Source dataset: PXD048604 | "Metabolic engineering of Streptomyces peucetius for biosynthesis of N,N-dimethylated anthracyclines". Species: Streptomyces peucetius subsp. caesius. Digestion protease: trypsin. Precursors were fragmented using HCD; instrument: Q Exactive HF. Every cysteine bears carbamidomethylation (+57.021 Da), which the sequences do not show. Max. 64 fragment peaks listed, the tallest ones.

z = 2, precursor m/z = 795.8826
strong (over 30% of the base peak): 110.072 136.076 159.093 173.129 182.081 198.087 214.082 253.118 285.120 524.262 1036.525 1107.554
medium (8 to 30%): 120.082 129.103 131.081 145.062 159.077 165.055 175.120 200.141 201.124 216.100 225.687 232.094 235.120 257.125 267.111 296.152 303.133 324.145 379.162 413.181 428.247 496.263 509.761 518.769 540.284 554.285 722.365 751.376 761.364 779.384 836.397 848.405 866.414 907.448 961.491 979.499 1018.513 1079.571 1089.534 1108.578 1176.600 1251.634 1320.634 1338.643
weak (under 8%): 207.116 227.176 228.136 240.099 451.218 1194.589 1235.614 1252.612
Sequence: TVWHPTGSLGASGSAY (firm)
Mods: none
Chemical formula: C71H103N19O23
Monoisotopic mass: 1589.7474 Da
Precursor error: +2.0 ppm
Explained intensity: 76%
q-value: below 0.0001
Protein match: Aldehyde dehydrogenase family protein (OGH68_22985, A0ABY6IAL2)
Residues: 283-298
Annotated peaks: 182.081 y1, 253.118 y2, 201.124 b2, 524.262 b4, 722.365 b6, 779.384 b7, 866.414 b8, 979.499 b9, 1036.525 b10, 518.769 b10^2+, 1107.554 b11, 554.285 b11^2+, 1194.589 b12, 1338.643 b14, 379.162 y4-H2O, 761.364 b7-H2O, 848.405 b8-H2O, 961.491 b9-H2O, 1018.513 b10-H2O, 509.761 b10-H2O^2+, 1089.534 b11-H2O, 1320.634 b14-H2O, 173.129 a2, 1079.571 a11, 131.081 int. TG-CO, 145.062 int. GS, 159.077 int. TG, 198.087 int. GAS-H2O, 214.082 int. SGS-H2O, 216.100 int. GAS, 232.094 int. SGS, 235.120 int. HP, 296.152 int. WH-CO, 303.133 int. ASGS, 324.145 int. WH, 110.072 Imm-H, 136.076 Imm-Y, 159.093 Imm-W